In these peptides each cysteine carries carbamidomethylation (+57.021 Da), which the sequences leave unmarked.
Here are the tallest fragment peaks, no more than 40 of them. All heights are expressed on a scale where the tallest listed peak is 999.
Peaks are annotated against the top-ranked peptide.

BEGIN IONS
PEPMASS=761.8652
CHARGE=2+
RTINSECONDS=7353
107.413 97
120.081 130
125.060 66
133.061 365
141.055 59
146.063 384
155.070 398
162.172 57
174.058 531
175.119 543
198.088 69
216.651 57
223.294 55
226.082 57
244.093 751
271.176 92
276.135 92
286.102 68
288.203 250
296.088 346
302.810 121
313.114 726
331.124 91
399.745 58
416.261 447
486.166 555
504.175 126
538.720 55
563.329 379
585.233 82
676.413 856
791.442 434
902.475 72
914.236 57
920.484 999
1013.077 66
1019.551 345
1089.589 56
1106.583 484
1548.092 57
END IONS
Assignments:
y1 +R 175.119
y2 +L 288.203
y4 +GA 416.261
y5 +F 563.329
y6 +L 676.413
y7 +D 791.442
y8 +E 920.484
y9 +V 1019.551
y10 +S 1106.583
b1 +(+42.01)-M 174.058
b4 +DQS 504.175
y2-NH3 271.176
y8-H2O 902.475
b4-H2O 486.166
b5-H2O 585.233
a1 146.063
int. DQ 244.093
int. FGA 276.135
int. DQS-H2O 313.114
int. DQS 331.124
F immonium 120.081
Peptide candidates:
  (+42.01)-MDQSVEDLFGALR (confident)
Mods: acetylation on the N-terminus; Molecular formula: C65H103N17O23S; Calculated mass: 1521.7133 Da; Precursor mass error: +1.6 ppm; Explained intensity: 79%; Cleavages seen: 10 of 12; From protein: rRNA-processing protein FCF2 (FCF2, Q12035); Taxon: Saccharomyces cerevisiae; Precursor neutral mass: 1521.716 Da

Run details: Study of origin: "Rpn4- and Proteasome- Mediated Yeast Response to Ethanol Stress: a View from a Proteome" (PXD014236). The sample material stems from Saccharomyces cerevisiae. Experimental condition: medium: YPD. Digestion was done with trypsin. The mass spectrometer was Q Exactive HF.